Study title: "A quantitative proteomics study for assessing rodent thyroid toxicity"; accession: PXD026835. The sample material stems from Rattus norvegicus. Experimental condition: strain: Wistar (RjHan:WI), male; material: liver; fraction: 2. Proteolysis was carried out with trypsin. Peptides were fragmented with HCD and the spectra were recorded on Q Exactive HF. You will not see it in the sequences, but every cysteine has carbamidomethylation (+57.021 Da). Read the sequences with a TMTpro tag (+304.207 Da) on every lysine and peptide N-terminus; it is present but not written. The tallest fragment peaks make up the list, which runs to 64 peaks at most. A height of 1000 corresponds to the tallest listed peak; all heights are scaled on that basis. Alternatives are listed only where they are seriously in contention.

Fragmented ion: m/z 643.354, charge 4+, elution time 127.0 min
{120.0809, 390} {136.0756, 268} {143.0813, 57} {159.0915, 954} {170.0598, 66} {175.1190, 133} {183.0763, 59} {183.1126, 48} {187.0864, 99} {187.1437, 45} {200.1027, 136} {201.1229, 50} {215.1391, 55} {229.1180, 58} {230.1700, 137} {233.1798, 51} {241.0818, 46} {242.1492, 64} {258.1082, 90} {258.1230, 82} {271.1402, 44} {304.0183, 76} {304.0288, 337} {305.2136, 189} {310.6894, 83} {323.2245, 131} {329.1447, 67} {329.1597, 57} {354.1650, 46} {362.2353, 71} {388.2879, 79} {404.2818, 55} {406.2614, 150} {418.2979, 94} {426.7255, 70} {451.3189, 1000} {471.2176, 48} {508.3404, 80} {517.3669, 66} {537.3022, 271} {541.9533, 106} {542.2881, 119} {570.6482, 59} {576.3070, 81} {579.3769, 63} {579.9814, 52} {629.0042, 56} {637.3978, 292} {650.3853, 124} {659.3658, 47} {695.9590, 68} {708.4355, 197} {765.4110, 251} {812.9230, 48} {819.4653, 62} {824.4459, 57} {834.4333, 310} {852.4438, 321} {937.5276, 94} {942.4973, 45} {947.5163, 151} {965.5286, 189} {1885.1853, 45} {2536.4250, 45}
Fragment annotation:
451.3189: y1+ +K
637.3978: y2+ +W
708.4355: y3+ +A
406.2614: b1+ +T
537.3022: b2+ +M
650.3853: b3+ +L
765.4110: b4+ +D
852.4438: b5+ +S
965.5286: b6+ +L
310.6894: y2-NH3++
819.4653: y4-NH3+
834.4333: b5-H2O+
947.5163: b6-H2O+
824.4459: a5+
937.5276: a6+
143.0813: int(AA)
183.1126: int(SL-H2O)
200.1027: int(AQ)
201.1229: int(SL)
229.1180: int(LD)
242.1492: int(LQ)
258.1082: int(QE)
258.1230: int(WA)
271.1402: int(AAQ)
329.1447: int(AQE)
329.1597: int(WAA)
159.0915: imm. W
305.2136: whole tag
Peptide call: TMLDSLWAAAQELQAWK (confident, 99%)
Modified residues: only the fixed ones; Molecular formula: C105[13C]14H186N24[15N]4O32S; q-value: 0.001; Protein match: Triokinase/FMN cyclase (Tkfc, Q4KLZ6); Protein positions: 494-510; Organism: Rattus norvegicus; Neutral mass: 2569.387 Da; Residues the ladder does not order: W7-Q14